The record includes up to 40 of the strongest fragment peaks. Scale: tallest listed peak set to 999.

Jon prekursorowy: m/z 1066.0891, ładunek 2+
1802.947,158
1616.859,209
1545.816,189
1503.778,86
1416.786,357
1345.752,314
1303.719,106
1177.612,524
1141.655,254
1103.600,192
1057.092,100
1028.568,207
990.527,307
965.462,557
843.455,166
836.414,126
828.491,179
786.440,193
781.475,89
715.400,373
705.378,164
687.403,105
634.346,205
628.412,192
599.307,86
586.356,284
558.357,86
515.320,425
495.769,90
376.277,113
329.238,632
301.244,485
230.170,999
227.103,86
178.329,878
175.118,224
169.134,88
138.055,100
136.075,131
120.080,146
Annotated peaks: y1 = 175.118; y5 = 628.412; y7 = 828.491; y9 = 1028.568; y10 = 1141.655; y12 = 1345.752; y13 = 1416.786; y14 = 1545.816; y16 = 1802.947; b1 = 329.238; b2 = 515.320; b3 = 586.356; b4 = 715.400; b5 = 786.440; b6 = 843.455; b7 = 990.527; b8 = 1103.600; b12 = 1503.778; b13 = 1616.859; a1 = 301.244; a3 = 558.357; a4 = 687.403; prec-H2O^2 = 1057.092; imm F = 120.080; intact tag = 230.170
Possible sequences:
1) [TMT6plex]-VWAEAGFLAEAELLNLR - firm
Elemental formula: C96[13C]4H156N23[15N]O27
Precursor error: -1.9 ppm
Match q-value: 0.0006
Protein: Transketolase (TKT, P29401)
Measured neutral mass: 2130.164 Da
Peptide ends: one end was not made by the enzyme

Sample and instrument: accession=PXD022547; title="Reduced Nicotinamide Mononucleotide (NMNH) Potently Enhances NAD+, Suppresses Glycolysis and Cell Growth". The material is from Homo sapiens. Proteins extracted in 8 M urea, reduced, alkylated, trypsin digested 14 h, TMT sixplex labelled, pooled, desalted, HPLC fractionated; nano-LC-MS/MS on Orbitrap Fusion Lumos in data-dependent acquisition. Experimental condition: material: cultured cells. Protease: trypsin. Instrument = Orbitrap Fusion Lumos; fragmentation = HCD.